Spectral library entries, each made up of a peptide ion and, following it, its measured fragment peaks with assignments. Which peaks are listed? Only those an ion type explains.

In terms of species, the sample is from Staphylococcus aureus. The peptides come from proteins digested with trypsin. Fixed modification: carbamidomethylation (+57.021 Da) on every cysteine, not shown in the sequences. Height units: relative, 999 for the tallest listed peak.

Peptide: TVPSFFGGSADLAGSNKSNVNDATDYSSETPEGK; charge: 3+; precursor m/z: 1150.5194
314.150|423 = int. PSF-H2O
332.160|365 = int. PSF
430.230|930 = y4
479.229|243 = int. PSFF
531.278|328 = y5
747.353|181 = y7
834.384|312 = y8
997.448|392 = y9
1083.821|999 = y32^3
1100.488|252 = y21^2
1112.474|228 = y10
1127.007|127 = y22-H2O^2
1136.003|191 = y22^2
1192.551|230 = y23^2
1213.524|303 = y11
1250.067|158 = y24^2
1284.562|405 = y12
1357.612|211 = y27^2
1386.116|654 = y28^2
1399.591|193 = y13
1451.644|111 = b29-NH3^2
1459.652|480 = y29^2
1513.631|385 = y14
1524.675|119 = y30-NH3^2
1533.186|181 = y30^2
1576.704|182 = y31^2
1625.231|592 = y32^2
1813.774|172 = y17
Conf.: 0.90

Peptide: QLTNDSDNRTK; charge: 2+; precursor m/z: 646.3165
101.072|64 = a1
147.113|60 = y1
214.155|558 = a2
216.098|84 = int. TN
224.140|144 = b2-H2O
225.124|78 = b2-NH3
242.151|182 = b2
325.188|57 = b3-H2O
326.171|100 = b3-NH3
343.198|89 = b3
418.198|49 = y7^2
475.221|88 = y8^2
517.233|44 = y9-NH3^2
518.307|313 = y4
525.746|224 = y9^2
554.259|45 = b5-H2O
555.242|61 = b5-NH3
573.265|67 = b10^2
637.312|688 = parent-H2O^2
637.806|999 = parent-NH3^2
720.366|370 = y6
756.316|58 = b7-H2O
817.378|67 = y7-H2O
835.388|220 = y7
932.410|64 = y8-NH3
949.433|192 = y8
1033.458|74 = y9-NH3
1050.484|639 = y9
1163.563|52 = y10
Conf.: 0.99

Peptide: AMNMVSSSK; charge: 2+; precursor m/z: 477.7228
72.082|58 = immonium V
84.081|58 = immonium K-NH3
87.056|140 = immonium N
104.053|150 = immonium M
129.102|103 = y1-H2O
130.087|25 = y1-NH3
147.113|95 = y1
175.090|999 = a2
187.108|21 = int. VS
203.085|278 = b2
216.135|35 = y2-H2O
218.097|77 = int. MN-CO
234.145|132 = y2
246.091|204 = int. MN
317.128|190 = b3
321.177|129 = y3
345.159|119 = int. NMV
390.199|30 = y4-H2O
408.209|441 = y4
432.192|18 = int. NMVS
489.271|19 = y5-H2O
507.278|287 = y5
638.318|188 = y6
735.335|78 = y7-NH3
752.361|485 = y7
Conf.: 0.99